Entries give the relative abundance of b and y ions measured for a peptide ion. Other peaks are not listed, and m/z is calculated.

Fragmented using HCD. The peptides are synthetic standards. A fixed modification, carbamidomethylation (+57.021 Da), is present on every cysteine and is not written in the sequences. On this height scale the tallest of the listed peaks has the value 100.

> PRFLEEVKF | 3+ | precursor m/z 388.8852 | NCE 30
166.086(62.0) [y1],
201.118(18.0) [b3(2+)],
254.161(99.0) [b2],
257.660(6.0) [b4(2+)],
294.181(92.0) [y2],
322.182(18.0) [b5(2+)],
386.703(10.0) [b6(2+)],
393.250(24.0) [y3],
401.230(100.0) [b3],
500.285(6.0) [b8(2+)],
514.314(66.0) [b4],
522.292(19.0) [y4],
534.298(4.0) [y8(2+)],
643.356(32.0) [b5],
651.335(15.0) [y5],
772.399(48.0) [b6],
871.467(8.0) [b7]

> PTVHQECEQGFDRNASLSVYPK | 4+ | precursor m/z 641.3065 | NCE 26
147.113(14.3) [y1],
244.166(42.8) [y2],
282.150(7.1) [b5(2+)],
346.672(14.3) [b6(2+)],
407.229(14.3) [y3],
426.687(21.4) [b7(2+)],
435.235(7.1) [b4],
491.208(28.6) [b8(2+)],
555.238(28.6) [b9(2+)],
590.594(7.1) [b15(3+)],
593.329(14.3) [y5],
619.604(7.1) [b16(3+)],
625.330(7.1) [y11(2+)],
692.336(7.1) [b6],
698.865(14.3) [y12(2+)],
706.413(7.1) [y6],
727.375(100.0) [y13(2+)],
755.683(21.4) [y19(3+)],
788.706(21.4) [y20(3+)],
791.405(42.8) [y14(2+)],
822.389(42.8) [y21(3+)],
855.926(28.6) [y15(2+)],
885.387(7.1) [b15(2+)],
928.903(14.3) [b16(2+)],
935.941(21.4) [y16(2+)],
981.409(14.3) [b8],
1000.463(14.3) [y17(2+)]

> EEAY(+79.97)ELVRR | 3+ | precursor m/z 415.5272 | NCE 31
166.114(1.0) [y2(2+)],
175.119(18.0) [y1],
215.648(3.0) [y3(2+)],
259.092(1.0) [b2],
272.190(17.0) [y4(2+)],
331.220(4.0) [y2],
336.711(24.0) [y5(2+)],
430.288(4.0) [y3],
458.226(57.0) [y6(2+)],
493.745(100.0) [y7(2+)],
543.373(1.0) [y4],
558.266(3.0) [y8(2+)]

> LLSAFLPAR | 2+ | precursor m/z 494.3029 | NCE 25
227.175(36.0) [b2],
302.184(2.0) [y5(2+)],
314.207(7.0) [b3],
343.209(16.0) [y3],
381.219(2.0) [y7(2+)],
385.245(2.0) [b4],
437.761(2.0) [y8(2+)],
456.293(14.0) [y4],
532.313(3.0) [b5],
603.361(26.0) [y5],
674.398(13.0) [y6],
761.430(100.0) [y7],
874.515(5.0) [y8]

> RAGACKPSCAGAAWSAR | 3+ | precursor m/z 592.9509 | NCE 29
175.119(20.2) [y1],
333.188(11.9) [y3],
356.204(14.3) [b4],
371.195(31.0) [b7(2+)],
414.711(16.7) [b8(2+)],
494.726(21.4) [b9(2+)],
516.235(81.0) [b5],
519.267(20.2) [y4],
530.245(23.8) [b10(2+)],
567.261(100.0) [y11(2+)],
590.305(34.5) [y5],
594.274(26.2) [b12(2+)],
629.793(15.5) [b13(2+)],
644.330(98.8) [b6],
661.342(22.6) [y6],
718.363(89.3) [y7],
789.400(70.2) [y8],
810.872(15.5) [y16(2+)],
949.431(48.8) [y9],
1036.463(27.4) [y10],
1133.516(39.3) [y11]

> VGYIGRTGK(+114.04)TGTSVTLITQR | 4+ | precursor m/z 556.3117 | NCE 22
157.097(7.0) [b2],
175.119(3.0) [y1],
202.616(2.0) [y3(2+)],
259.158(15.0) [y4(2+)],
303.178(10.0) [y2],
315.700(13.0) [y5(2+)],
320.160(10.0) [b3],
366.224(21.0) [y6(2+)],
404.225(78.0) [y3],
433.245(6.0) [b4],
497.935(5.0) [b14(3+)],
517.309(100.0) [y4],
523.791(3.0) [b9(2+)],
526.293(9.0) [y14(3+)],
531.618(20.0) [b15(3+)],
569.313(9.0) [b16(3+)],
597.334(10.0) [y16(3+)],
607.007(3.0) [b17(3+)],
630.393(28.0) [y5],
635.029(12.0) [y17(3+)],
646.367(3.0) [b6],
653.349(5.0) [b12(2+)],
683.376(8.0) [b19(3+)],
689.383(15.0) [y18(3+)],
696.865(11.0) [b13(2+)],
708.390(21.0) [y19(3+)],
731.441(35.0) [y6],
746.399(26.0) [b14(2+)],
796.923(49.0) [b15(2+)],
804.436(4.0) [b8],
830.509(3.0) [y7],
853.465(38.0) [b16(2+)]

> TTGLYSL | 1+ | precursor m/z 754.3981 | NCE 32
132.102(3.3) [y1],
203.103(33.7) [b2],
219.134(27.2) [y2],
260.124(100.0) [b3],
373.208(60.9) [b4],
382.197(30.4) [y3],
536.271(14.1) [b5]

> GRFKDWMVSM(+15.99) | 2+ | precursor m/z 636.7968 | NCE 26
166.053(40.0) [y1],
214.130(3.0) [b2],
253.085(100.0) [y2],
352.154(18.0) [y3],
461.224(10.0) [b7(2+)],
483.194(7.0) [y4],
489.293(8.0) [b4],
510.758(31.0) [b8(2+)],
554.274(25.0) [b9(2+)],
604.320(31.0) [b5],
669.273(11.0) [y5],
790.399(12.0) [b6],
921.440(31.0) [b7],
1020.508(94.0) [b8],
1107.540(16.0) [b9]

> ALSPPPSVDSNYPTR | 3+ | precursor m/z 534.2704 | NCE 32
175.119(12.0) [y1],
185.128(58.0) [b2],
268.645(5.0) [y4(2+)],
272.160(20.0) [b3],
276.167(7.0) [y2],
369.213(5.0) [b4],
373.219(100.0) [y3],
466.266(8.0) [b5],
536.283(36.0) [y4],
568.273(20.0) [y10(2+)],
616.799(100.0) [y11(2+)],
650.326(36.0) [y5],
665.325(42.0) [y12(2+)],
708.841(7.0) [y13(2+)],
737.358(32.0) [y6],
852.385(50.0) [y7],
951.453(10.0) [y8],
1038.485(11.0) [y9],
1065.521(4.0) [b11],
1135.538(36.0) [y10],
1232.591(37.0) [y11]

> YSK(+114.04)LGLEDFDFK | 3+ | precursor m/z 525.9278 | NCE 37
147.113(28.0) [y1],
251.103(10.0) [b2],
278.642(2.0) [y4(2+)],
294.181(100.0) [y2],
409.208(32.0) [y3],
453.240(2.0) [b7(2+)],
457.219(2.0) [y7(2+)],
493.241(9.0) [b3],
556.277(36.0) [y4],
606.325(8.0) [b4],
663.346(13.0) [b5],
671.304(47.0) [y5],
776.430(5.0) [b6],
800.346(40.0) [y6],
913.430(6.0) [y7],
970.452(23.0) [y8],
1083.536(13.0) [y9]

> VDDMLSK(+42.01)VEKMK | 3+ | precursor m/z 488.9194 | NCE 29
147.113(15.0) [y1],
215.103(12.0) [b2],
278.153(8.0) [y2],
330.130(7.0) [b3],
406.248(7.0) [y3],
446.252(11.0) [y7(2+)],
502.794(24.0) [y8(2+)],
535.291(8.0) [y4],
568.314(22.0) [y9(2+)],
625.828(48.0) [y10(2+)],
634.359(12.0) [y5],
683.341(100.0) [y11(2+)],
804.465(5.0) [y6],
891.497(33.0) [y7],
1004.581(15.0) [y8]

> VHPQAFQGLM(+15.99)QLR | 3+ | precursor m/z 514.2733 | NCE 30
175.119(19.0) [y1],
237.135(47.0) [b2],
267.145(4.0) [b5(2+)],
282.152(5.0) [y4(2+)],
288.203(15.0) [y2],
338.694(4.0) [y5(2+)],
340.679(5.0) [b6(2+)],
404.709(5.0) [b7(2+)],
416.262(27.0) [y3],
431.234(4.0) [y7(2+)],
433.219(17.0) [b8(2+)],
462.246(16.0) [b4],
533.283(81.0) [b5],
563.297(94.0) [y4],
652.843(13.0) [y11(2+)],
676.381(14.0) [y5],
680.352(45.0) [b6],
733.403(100.0) [y6],
808.410(16.0) [b7],
861.461(27.0) [y7],
865.432(41.0) [b8],
978.516(9.0) [b9],
1079.567(4.0) [y9]